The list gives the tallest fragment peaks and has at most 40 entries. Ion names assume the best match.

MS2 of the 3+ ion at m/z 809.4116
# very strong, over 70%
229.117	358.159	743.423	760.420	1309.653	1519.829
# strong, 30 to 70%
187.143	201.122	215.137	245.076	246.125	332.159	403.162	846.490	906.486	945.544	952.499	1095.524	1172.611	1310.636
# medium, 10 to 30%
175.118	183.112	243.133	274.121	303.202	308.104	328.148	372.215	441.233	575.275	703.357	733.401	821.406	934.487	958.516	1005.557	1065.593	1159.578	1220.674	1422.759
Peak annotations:
y6 733.401
y7 846.490
y8 945.544
y10 1220.674
y12 1422.759
y13 1519.829
y13++ 760.420
b2 229.117
b3 358.159
y16-H2O++ 952.499
a2 201.122
internal-EPT 328.148
internal-C[+57.0215]LE 403.162
internal-LEPT 441.233
Best match: IDEFC[+57.0215]LEPTTFQVLEDKLTK (0.90)
PTMs: carbamidomethylation on C5
Elemental formula: C109H172N24O36S
Monoisotopic mass: 2425.2087 Da
Precursor error: +1.8 ppm
Explained intensity: 42%
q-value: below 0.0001
Protein match: Uncharacterized protein (PANT1444_LOCUS10839, A0A7S0EMT2)
Residues: 117-136
Species: Phaeocystis antarctica
Precursor neutral mass: 2425.213 Da

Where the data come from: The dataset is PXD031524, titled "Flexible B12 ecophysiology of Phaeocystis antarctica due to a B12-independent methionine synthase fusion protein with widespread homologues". Material from Phaeocystis antarctica was analysed. Cleaved with trypsin. What were the spectra measured on? Q Exactive.